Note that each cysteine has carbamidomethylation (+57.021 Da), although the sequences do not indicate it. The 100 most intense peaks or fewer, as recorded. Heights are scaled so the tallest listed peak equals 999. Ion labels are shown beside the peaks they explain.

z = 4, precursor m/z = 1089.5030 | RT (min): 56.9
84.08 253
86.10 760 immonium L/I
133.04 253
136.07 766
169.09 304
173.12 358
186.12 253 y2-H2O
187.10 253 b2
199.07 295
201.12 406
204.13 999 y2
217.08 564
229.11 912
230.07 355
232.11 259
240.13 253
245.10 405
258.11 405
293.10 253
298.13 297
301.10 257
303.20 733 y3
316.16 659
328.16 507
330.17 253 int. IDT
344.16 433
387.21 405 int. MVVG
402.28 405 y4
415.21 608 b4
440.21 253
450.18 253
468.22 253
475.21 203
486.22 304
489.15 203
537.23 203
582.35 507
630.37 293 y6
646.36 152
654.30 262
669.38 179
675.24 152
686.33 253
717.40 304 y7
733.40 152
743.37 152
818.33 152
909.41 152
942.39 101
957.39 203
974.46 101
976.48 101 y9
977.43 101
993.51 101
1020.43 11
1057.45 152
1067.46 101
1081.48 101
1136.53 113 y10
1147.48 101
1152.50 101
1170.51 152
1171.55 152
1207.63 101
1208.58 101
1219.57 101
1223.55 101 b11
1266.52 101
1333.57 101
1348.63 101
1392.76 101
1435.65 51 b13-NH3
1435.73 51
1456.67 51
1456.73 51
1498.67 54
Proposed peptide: VSIDTSSLQYENDDLM(+15.99)RPDFNNDDYAIACCVSPMVVGK
P(correct): 0.65
Runners-up: VSIDTSSLQYENDDLMRPDFNNDDYAIACCVSPM(+15.99)VVGK 0.25
Precursor neutral mass: 4353.983 Da

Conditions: enzyme=trypsin.